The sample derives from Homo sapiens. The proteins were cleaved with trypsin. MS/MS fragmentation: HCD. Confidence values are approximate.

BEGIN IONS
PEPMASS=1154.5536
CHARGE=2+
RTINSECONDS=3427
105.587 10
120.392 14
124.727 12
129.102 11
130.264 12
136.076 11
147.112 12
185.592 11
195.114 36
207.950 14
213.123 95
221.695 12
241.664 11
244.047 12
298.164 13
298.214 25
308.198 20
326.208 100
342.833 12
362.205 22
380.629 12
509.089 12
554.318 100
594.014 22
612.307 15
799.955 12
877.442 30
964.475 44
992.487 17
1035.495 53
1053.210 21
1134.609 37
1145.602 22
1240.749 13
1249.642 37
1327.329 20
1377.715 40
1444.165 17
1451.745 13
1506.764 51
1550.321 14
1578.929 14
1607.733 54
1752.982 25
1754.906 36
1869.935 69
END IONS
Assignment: [Acetyl]-LGILDFTEQDVASHQSYSQK
Confidence in the match: very likely, 90%
Modifications: acetylation on the N-terminus; Formula: C101H154N26O36; Theoretical neutral mass: 2307.1019 Da; Precursor mass error: -4.0 ppm; Matched intensity: 44%; Bond coverage: 8 of 19; From protein: Hematopoietic progenitor cell antigen CD34 (CD34, P28906); Location: 270-289; Measured neutral mass: 2307.093 Da
Fragment annotation:
- 147.11: y1
- 362.21: y3
- 612.31: y5
- 1035.50: y9
- 1607.73: y14
- 213.12: b2
- 326.21: b3
- 554.32: b5
- 129.10: y1-H2O
- 195.11: b2-H2O
- 308.20: b3-H2O
- 298.21: a3
- 136.08: Imm-Y